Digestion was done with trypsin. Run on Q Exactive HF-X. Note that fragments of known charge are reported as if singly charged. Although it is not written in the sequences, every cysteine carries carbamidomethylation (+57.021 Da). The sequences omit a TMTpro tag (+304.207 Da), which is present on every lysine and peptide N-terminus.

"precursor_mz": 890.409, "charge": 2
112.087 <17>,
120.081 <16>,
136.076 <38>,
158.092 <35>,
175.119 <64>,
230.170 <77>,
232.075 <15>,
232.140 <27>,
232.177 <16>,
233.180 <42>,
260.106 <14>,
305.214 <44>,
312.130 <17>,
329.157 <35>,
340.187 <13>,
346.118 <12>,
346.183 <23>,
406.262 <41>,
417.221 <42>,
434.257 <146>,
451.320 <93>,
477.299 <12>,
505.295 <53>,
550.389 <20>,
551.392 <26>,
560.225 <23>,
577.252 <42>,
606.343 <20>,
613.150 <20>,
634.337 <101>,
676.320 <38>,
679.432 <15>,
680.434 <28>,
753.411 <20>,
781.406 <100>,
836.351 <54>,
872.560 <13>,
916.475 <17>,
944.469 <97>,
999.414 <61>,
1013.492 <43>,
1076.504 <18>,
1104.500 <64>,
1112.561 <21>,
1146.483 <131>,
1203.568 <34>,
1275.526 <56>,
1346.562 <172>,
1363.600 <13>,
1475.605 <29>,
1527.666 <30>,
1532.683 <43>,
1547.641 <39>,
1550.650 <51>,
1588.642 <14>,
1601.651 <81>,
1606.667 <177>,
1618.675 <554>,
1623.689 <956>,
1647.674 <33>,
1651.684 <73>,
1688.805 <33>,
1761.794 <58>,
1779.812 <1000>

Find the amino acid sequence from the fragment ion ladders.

The neutral mass is 1778.803 Da for the 2+ precursor at m/z 890.409.

y ions: C-terminus first, starting mass water plus a proton (19.018):
y1 175.119: +156.101 = R
y2 232.140: +57.021 = G
y3 346.183: +114.043 = N
y4 417.221: +71.038 = A
y5 577.252: +160.031 = C(+57.02)
y6 676.320: +99.068 = V
y7 836.351: +160.031 = C(+57.02)
y8 999.414: +163.063 = Y
y9 1146.483: +147.069 = F
y10 1275.526: +129.043 = E
y11 1346.562: +71.036 = A
Step from the last y ion to MH+: 433.25 = E with the terminal +304.21

b series, read from the N-terminus, beginning at a proton (1.007):
b1 434.257: +433.250 = E with the terminal +304.21
b2 505.295: +71.038 = A
b3 634.337: +129.042 = E
b4 781.406: +147.069 = F
b5 944.469: +163.063 = Y
b6 1104.500: +160.031 = C(+57.02)
b7 1203.568: +99.068 = V
b8 1363.600: +160.032 = C(+57.02)

Peptide matched to the spectrum: EAEFYCVCANGR, computed mass 1778.804 Da.

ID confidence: 0.99
Explained peaks: {"112.087": "imm R-NH3", "120.081": "imm F", "136.076": "imm Y", "158.092": "y1-NH3", "175.119": "y1", "232.140": "y2", "305.214": "whole tag", "329.157": "y3-NH3", "346.118": "internal CAN", "346.183": "y3", "406.262": "a1", "417.221": "y4", "434.257": "b1", "477.299": "a2", "505.295": "b2", "560.225": "y5-NH3", "577.252": "y5", "606.343": "a3", "634.337": "b3", "676.320": "y6", "753.411": "a4", "781.406": "b4", "836.351": "y7", "916.475": "a5", "944.469": "b5", "999.414": "y8", "1076.504": "a6", "1104.500": "b6", "1146.483": "y9", "1203.568": "b7", "1275.526": "y10", "1346.562": "y11", "1363.600": "b8", "1779.812": "precursor"}